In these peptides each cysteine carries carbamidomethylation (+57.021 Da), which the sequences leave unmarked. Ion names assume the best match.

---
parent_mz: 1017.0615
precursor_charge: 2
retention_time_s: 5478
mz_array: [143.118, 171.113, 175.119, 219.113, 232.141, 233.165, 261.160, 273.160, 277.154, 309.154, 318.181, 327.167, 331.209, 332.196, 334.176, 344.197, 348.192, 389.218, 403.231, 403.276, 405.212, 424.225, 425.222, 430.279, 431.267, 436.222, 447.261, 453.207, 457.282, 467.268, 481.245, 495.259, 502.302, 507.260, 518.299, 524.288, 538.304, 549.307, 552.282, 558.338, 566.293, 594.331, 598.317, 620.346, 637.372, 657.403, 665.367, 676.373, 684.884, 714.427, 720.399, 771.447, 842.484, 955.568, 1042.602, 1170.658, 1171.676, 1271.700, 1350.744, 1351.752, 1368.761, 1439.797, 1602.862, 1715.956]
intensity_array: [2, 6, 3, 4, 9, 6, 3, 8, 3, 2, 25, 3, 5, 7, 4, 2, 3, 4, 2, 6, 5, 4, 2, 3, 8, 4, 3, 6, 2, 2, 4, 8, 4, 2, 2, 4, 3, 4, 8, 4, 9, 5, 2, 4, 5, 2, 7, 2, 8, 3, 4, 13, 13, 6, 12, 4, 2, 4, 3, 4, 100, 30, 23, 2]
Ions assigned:
175.119 → y1 +R
232.141 → y2 +G
331.209 → y3 +V
430.279 → y4 +V
558.338 → y5 +Q
657.403 → y6 +V
714.427 → y7 +G
771.447 → y8 +G
842.484 → y9 +A
955.568 → y10 +L
1042.602 → y11 +S
1170.658 → y12 +Q
1271.700 → y13 +T
1368.761 → y14 +P
684.884 → y14++
1439.797 → y15 +A
720.399 → y15++
1602.862 → y16 +Y
1715.956 → y17 +I
171.113 → b2 +VA
318.181 → b3 +F
431.267 → b4 +I
594.331 → b5 +Y
665.367 → b6 +A
1350.744 → y14-H2O
676.373 → y14-NH3++
143.118 → a2
637.372 → a6
219.113 → int AF
233.165 → int FI-CO
261.160 → int FI
277.154 → int IY
309.154 → int PTQ-H2O
327.167 → int PTQ
332.196 → int AFI
348.192 → int IYA
424.225 → int FIY
495.259 → int AFIY
598.317 → int PTQSLA
1351.752 → y14-H2O 13C
Matches:
  VAFIYAPTQSLAGGVQVVGR	secure
Theoretical neutral mass: 2032.1106 Da
Mass error: -1.0 ppm
Backbone bonds with an ion: 18 of 19
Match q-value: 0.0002
Precursor neutral mass: 2032.108 Da

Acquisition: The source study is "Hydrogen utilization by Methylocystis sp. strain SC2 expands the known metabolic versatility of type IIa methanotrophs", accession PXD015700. The sample was sourced from Methylocystis hydrogenophila. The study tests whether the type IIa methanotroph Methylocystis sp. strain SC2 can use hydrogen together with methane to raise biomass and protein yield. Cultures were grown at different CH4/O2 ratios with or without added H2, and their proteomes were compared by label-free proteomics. Sample conditions: strain: SC2; material: cells. Enzymatic digestion was performed using trypsin. MS/MS acquired on Q Exactive.